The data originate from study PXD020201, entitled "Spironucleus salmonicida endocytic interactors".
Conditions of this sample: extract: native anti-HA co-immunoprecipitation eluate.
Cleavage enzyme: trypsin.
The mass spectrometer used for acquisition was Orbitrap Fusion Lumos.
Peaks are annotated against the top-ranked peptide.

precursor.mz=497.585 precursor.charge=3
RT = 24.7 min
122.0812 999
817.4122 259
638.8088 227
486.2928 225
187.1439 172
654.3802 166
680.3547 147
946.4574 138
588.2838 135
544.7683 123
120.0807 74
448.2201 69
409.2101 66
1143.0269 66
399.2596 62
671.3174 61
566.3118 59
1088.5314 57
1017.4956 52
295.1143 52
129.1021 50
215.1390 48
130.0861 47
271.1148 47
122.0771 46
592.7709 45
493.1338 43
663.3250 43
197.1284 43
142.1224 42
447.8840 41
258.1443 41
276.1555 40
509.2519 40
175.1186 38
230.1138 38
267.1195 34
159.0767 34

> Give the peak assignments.
y1 +R: 175.1186
y4 +FML: 566.3118
y5 +N: 680.3547
y6 +H: 817.4122
y6++: 409.2101
y7 +E: 946.4574
y8 +A: 1017.4956
y8++: 509.2519
y9 +A: 1088.5314
y9++: 544.7683
y10++ +S: 588.2838
y11++ +T: 638.8088
b2 +LT: 215.1390
y5-NH3: 663.3250
b2-H2O: 197.1284
a2: 187.1439
internal-SA: 159.0767
internal-SAA: 230.1138
immonium F: 120.0807

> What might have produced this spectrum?
LTTSAAEHNFMLR
Assignment confidence: near certain
Competing matches: none close

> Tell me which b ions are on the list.
b2.

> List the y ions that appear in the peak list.
y1, y4, y5, y6, y7, y8, y9, y10 and y11.